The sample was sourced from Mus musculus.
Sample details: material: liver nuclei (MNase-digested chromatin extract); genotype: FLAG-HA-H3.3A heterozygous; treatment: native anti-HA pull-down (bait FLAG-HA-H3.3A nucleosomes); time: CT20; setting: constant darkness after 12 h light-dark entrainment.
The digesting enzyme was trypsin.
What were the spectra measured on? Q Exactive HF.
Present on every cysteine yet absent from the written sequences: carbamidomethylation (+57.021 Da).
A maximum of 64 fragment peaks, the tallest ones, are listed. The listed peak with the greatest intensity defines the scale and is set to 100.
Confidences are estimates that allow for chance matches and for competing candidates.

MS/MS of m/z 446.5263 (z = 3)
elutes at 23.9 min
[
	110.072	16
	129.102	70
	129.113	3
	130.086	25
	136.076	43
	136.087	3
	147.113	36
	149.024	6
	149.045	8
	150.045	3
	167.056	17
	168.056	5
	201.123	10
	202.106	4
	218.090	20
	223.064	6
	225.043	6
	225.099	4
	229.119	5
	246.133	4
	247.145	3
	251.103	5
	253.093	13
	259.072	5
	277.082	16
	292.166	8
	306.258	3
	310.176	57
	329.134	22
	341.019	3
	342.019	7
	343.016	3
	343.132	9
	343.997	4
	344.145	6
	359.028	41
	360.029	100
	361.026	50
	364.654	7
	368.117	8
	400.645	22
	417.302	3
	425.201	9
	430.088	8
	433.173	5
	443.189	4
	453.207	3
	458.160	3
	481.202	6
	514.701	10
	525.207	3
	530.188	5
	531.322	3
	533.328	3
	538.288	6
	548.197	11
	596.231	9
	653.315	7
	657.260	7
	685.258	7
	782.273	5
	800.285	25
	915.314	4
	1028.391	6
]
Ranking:
#1 (+42.01)-MNGPADGEVDYK	fairly confident, 90%
Elemental formula: C56H84N14O22S
Calculated monoisotopic mass: 1336.5605 Da
Precursor error: -2.6 ppm
Share of listed intensity explained: 34%
Cleavages seen: 4 of 11
Protein match: INO80 complex subunit E (Ino80e, A0A0U1RP99)
Neutral mass: 1336.557 Da
Residues whose order the peaks leave open: M1-G7, E8-V9
Peak assignments: 129.10 y1-H2O | 130.09 y1-NH3 | 136.08 immonium Y | 147.11 y1 | 292.17 y2-H2O | 310.18 y2 | 344.15 EVD internal | 425.20 y3 | 653.32 y5 | 657.26 a7 | 685.26 b7 | 1028.39 b10